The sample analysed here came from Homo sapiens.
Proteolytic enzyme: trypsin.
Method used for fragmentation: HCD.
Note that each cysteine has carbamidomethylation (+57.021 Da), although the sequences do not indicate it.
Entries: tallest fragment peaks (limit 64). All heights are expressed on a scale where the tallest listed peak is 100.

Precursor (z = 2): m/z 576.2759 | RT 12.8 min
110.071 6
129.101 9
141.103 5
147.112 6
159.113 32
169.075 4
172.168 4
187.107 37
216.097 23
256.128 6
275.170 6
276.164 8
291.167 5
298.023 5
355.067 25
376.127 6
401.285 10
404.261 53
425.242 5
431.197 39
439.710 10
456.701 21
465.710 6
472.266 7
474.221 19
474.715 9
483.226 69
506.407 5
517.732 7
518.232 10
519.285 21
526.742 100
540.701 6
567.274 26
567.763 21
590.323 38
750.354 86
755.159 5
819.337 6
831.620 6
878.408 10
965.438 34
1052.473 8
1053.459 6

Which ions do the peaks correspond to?
y1-H2O 129.10
y1 147.11
a2 159.11
b2 187.11
int SQ 216.10
b3-H2O 256.13
int SQC 376.13
y3 404.26
y7-NH3++ 431.20
y7++ 439.71
y8-H2O++ 474.22
y8-NH3++ 474.72
y8++ 483.23
y9-H2O++ 517.73
y9-NH3++ 518.23
y4 519.29
y9++ 526.74
precursor-H2O++ 567.27
precursor-NH3++ 567.76
y5 590.32
y6 750.35
y7 878.41
y8 965.44
y9 1052.47

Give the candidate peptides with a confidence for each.
- VSSQCADTRK - 0.99

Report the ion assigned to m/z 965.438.
At m/z 965.438: y8, corresponding to the last 8 residues (SQCADTRK), charge 1+.